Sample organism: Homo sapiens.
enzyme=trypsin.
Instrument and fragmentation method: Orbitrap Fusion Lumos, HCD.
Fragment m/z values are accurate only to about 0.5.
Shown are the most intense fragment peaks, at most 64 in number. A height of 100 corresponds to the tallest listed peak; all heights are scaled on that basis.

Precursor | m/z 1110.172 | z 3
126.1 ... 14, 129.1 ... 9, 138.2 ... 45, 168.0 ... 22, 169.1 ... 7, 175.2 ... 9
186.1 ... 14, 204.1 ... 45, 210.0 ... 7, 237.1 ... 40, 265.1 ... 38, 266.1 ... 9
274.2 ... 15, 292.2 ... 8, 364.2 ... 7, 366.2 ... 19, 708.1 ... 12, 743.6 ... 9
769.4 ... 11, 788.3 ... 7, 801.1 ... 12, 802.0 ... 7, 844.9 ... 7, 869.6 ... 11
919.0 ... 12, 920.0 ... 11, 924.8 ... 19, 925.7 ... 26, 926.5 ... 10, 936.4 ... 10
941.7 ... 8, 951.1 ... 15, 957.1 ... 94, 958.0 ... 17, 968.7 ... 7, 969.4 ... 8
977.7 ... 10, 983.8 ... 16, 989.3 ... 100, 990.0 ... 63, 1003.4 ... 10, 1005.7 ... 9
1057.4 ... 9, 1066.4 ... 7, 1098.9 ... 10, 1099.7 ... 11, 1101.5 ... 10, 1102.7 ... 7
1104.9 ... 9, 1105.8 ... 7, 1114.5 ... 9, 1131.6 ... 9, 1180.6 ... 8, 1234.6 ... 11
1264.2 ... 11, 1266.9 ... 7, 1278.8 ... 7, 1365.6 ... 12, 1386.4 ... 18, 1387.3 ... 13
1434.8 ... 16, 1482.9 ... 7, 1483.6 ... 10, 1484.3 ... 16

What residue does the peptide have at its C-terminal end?
R (arginine).

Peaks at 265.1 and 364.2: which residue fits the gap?
gap=99.1; residue=valine (V); residue mass=99.1

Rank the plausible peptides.
* TYVPPPFSQDLFTFHADMCQSQNEELQR	high

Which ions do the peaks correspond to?
y1 (175.2), a2 (237.1), b2 (265.1), b3 (364.2), y6 (788.3), y14++ (844.9), y23+++ or b16++ (924.8), y24+++ (957.1), y16++ (969.4), y25+++ (989.3), y8 (1003.4), y18++ (1098.9), b19++ (1099.7), b10-H2O or y9-NH3 (1114.5), y9 (1131.6), y10 (1234.6), y21++ (1264.2), y11 (1365.6), y23++ (1386.4), y24++ (1434.8), y25++ (1483.6)

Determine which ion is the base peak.
The peak at m/z 989.3 is y25+++: the last 25 residues (PPPFSQDLFTFHADMCQSQNEELQR), charge 3+.